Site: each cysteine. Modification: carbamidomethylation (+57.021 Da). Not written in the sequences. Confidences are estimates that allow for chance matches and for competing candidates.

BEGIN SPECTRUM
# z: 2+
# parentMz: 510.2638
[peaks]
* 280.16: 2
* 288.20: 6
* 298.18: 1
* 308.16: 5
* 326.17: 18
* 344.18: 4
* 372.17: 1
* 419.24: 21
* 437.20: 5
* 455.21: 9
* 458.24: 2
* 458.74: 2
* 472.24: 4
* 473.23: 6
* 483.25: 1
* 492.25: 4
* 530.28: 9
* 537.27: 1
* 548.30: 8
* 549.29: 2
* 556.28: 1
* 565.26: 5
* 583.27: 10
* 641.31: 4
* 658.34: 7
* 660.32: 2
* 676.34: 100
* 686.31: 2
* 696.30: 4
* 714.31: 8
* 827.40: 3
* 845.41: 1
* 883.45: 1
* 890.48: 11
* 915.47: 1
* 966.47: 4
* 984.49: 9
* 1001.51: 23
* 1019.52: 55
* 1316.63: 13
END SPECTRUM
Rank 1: EK[+86.0368]EQMLR 0.90
Modifications: hydroxyisobutyrylation on K2
Mass error: +1.3 ppm
Explained intensity: 73%
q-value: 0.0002
Taxon: Mus musculus
Assigned peaks: 288.20 y2, 419.24 y3, 676.34 y5, 890.48 y6, 344.18 b2, 473.23 b3, 845.41 b6, 530.28 y4-NH3, 658.34 y5-H2O, 326.17 b2-H2O, 455.21 b3-H2O, 583.27 b4-H2O, 714.31 b5-H2O, 827.40 b6-H2O, 1019.52 precursor, 472.24 internal K[+86.0368]EQ

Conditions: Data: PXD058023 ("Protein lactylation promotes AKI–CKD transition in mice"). Organism of origin: Mus musculus. Sample conditions: material: kidney. Enzymatic digestion was performed using trypsin. Spectra were acquired on timsTOF Pro. Multiply charged fragments may be listed at their singly charged m/z, since the data were charge-deconvoluted.